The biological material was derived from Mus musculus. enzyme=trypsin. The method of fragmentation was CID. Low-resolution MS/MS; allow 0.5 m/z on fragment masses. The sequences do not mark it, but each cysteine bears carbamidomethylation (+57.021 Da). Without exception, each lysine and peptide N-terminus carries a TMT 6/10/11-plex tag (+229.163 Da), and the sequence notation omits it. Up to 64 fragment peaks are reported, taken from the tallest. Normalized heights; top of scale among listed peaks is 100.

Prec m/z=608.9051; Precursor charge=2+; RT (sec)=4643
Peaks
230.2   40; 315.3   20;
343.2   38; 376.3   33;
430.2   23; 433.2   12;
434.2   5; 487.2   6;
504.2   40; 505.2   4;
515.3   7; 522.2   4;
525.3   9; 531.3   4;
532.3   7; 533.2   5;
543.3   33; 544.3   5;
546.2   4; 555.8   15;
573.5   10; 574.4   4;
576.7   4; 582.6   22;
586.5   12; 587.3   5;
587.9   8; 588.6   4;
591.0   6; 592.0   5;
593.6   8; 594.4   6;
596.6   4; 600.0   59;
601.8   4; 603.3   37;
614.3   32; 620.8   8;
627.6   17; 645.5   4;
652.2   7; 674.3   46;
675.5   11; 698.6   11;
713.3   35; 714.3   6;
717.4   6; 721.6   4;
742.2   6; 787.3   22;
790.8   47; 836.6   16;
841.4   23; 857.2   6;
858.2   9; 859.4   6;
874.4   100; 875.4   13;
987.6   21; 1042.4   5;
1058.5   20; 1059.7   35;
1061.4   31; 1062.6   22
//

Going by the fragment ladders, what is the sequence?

Taking the precursor at m/z 608.9051 with its charge of 2+, we get a neutral mass of 1215.796 Da.

y series from the C-terminal end, starting value H2O + H+ (19.018):
y1 376.3: +357.3 = K(+229.16)
y2 504.2: +127.9 = Q
y3 603.3: +99.1 = V
y4 674.3: +71.0 = A
y5 787.3: +113.0 = L/I
y6 874.4: +87.1 = S
What remains between the final y ion and the whole peptide (MH+)? 342.4 = L/I with the terminal +229.16

Reading the b ions from the N-terminus, with a proton (1.007) as the start:
b1 343.2: +342.2 = L/I with the terminal +229.16
b2 430.2: +87.0 = S
b3 543.3: +113.1 = L/I
b4 614.3: +71.0 = A
b5 713.3: +99.0 = V
b6 841.4: +128.1 = Q
Subtracting water and the last b ion from MH+: 357.4 = K(+229.16)

matched_peptide = ISLAVQK; calculated_mass = 1215.796 Da. Note that the steps do not separate L from I.

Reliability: 99%
Annotated peaks: [(315.3, "a(1)+"), (343.2, "b(1)+"), (376.3, "y(1)+"), (430.2, "b(2)+"), (487.2, "y(2)-NH3+"), (504.2, "y(2)+"), (505.2, "y(2)+ iso1"), (515.3, "a(3)+"), (525.3, "b(3)-H2O+"), (543.3, "b(3)+"), (544.3, "b(3)+ iso1"), (600.0, "prec-H2O++"), (603.3, "y(3)+"), (614.3, "b(4)+"), (674.3, "y(4)+"), (675.5, "y(4)+ iso1"), (713.3, "b(5)+"), (714.3, "b(5)+ iso1"), (787.3, "y(5)+"), (841.4, "b(6)+"), (874.4, "y(6)+"), (875.4, "y(6)+ iso1")]